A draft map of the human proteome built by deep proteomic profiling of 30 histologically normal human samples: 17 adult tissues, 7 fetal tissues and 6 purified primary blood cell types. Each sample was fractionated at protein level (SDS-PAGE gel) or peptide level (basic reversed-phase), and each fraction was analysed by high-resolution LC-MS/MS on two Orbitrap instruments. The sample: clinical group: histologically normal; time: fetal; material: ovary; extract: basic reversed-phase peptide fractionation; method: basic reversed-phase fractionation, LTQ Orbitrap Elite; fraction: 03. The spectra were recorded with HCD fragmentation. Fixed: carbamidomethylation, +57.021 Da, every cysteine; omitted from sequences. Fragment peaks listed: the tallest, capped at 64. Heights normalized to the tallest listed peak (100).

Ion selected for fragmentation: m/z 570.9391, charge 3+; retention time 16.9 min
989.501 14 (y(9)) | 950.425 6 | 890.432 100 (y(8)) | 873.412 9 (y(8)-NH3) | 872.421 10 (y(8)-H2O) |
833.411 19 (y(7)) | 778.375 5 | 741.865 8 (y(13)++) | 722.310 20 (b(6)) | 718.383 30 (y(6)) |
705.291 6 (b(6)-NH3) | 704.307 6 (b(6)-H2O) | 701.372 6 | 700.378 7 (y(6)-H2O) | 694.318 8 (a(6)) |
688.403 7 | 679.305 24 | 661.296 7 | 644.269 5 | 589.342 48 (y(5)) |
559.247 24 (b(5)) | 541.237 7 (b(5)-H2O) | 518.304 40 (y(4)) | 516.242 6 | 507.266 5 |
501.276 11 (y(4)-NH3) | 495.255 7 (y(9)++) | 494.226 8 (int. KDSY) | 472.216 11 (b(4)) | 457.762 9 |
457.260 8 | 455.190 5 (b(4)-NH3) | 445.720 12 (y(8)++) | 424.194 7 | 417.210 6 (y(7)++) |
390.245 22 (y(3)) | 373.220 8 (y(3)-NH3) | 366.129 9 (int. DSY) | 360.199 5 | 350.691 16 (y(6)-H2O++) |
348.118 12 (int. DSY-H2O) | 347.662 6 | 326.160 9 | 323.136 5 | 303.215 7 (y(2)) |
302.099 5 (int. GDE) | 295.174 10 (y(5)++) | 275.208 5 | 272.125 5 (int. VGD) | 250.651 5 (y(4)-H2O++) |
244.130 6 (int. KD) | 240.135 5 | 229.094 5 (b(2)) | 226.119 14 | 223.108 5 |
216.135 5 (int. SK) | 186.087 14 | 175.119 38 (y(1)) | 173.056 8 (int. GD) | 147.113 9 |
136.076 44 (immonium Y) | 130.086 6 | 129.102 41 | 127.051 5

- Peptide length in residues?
  A total of 15 residues.

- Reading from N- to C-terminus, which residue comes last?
  R = arginine.

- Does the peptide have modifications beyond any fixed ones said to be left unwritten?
  The answer is yes: carbamylation on the N-terminus.

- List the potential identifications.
  1) [Carbamyl]-GQKDSYVGDEAQSKR (prob. 99%)

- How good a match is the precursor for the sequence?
  We calculate m/z 570.9396, so the error is -0.8 ppm.

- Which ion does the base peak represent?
  It is y(8) at m/z 890.432: the last 8 residues (GDEAQSKR), charge 1+.

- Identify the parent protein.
  Actin, cytoplasmic 2 (ACTG1, P63261), residues 48 to 62; number of other genes with the same peptide: 5.